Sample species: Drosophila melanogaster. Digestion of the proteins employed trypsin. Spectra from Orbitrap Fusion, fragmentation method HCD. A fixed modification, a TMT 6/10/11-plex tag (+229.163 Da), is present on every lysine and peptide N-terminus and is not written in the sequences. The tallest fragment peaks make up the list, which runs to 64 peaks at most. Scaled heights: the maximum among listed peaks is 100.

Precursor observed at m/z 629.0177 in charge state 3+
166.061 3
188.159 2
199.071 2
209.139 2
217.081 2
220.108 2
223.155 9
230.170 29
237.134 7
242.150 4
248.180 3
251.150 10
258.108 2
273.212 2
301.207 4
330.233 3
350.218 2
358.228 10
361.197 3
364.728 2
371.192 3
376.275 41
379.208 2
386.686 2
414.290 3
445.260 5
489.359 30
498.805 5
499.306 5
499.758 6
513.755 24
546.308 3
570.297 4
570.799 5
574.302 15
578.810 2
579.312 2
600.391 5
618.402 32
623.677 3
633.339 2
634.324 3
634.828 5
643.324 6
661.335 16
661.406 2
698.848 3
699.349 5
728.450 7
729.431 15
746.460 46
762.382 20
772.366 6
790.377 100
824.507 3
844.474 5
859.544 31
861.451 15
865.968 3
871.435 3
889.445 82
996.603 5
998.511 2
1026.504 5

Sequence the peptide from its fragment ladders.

The precursor ion (m/z 629.0177, charge 3+) has a neutral mass of 1884.031 Da.

y series, C-terminal residue first, counted from water plus a proton (19.018):
y1 376.275: +357.257 = K(+229.16)
y2 489.359: +113.084 = L/I
y3 618.402: +129.043 = E
y4 746.460: +128.058 = Q
y5 859.544: +113.084 = L/I
y6 996.603: +137.059 = H
How far from the last y ion to MH+? 888.44 = an unassigned stretch

b series, N-terminal residue first, counted from a proton (1.007):
b1 358.228: +357.221 = Q with the terminal +229.16
b2 445.260: +87.032 = S
b3 574.302: +129.042 = E
b4 661.335: +87.033 = S
b5 790.377: +129.042 = E
b6 889.445: +99.068 = V
b7 1026.504: +137.059 = H

The assignment is QSESEVHLQEIK, and calculation gives its mass as 1884.036 Da. The mass differences alone cannot distinguish L from I.

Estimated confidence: 0.99
Fragment annotation: 376.28 (y1) | 489.36 (y2) | 618.40 (y3) | 746.46 (y4) | 859.54 (y5) | 996.60 (y6) | 498.81 (y6^2+) | 358.23 (b1) | 445.26 (b2) | 574.30 (b3) | 661.34 (b4) | 790.38 (b5) | 889.45 (b6) | 1026.50 (b7) | 513.76 (b7^2+) | 570.30 (b8^2+) | 634.32 (b9^2+) | 698.85 (b10^2+) | 600.39 (y3-18) | 728.45 (y4-18) | 729.43 (y4-17) | 364.73 (y4-18^2+) | 643.32 (b4-18) | 772.37 (b5-18) | 871.44 (b6-18) | 330.23 (a1) | 546.31 (a3) | 633.34 (a4) | 762.38 (a5) | 861.45 (a6) | 998.51 (a7) | 199.07 (int(SE-18)) | 209.14 (int(VH-28)) | 217.08 (int(SE)) | 223.16 (int(HL-28)) | 237.13 (int(VH)) | 242.15 (int(LQ)) | 251.15 (int(HL)) | 258.11 (int(QE)) | 350.22 (int(VHL)) | 371.19 (int(LQE)) | 379.21 (int(HLQ)) | 230.17 (cleaved tag) | 499.31 (y6^2+ iso1) | 570.80 (b8^2+ iso1)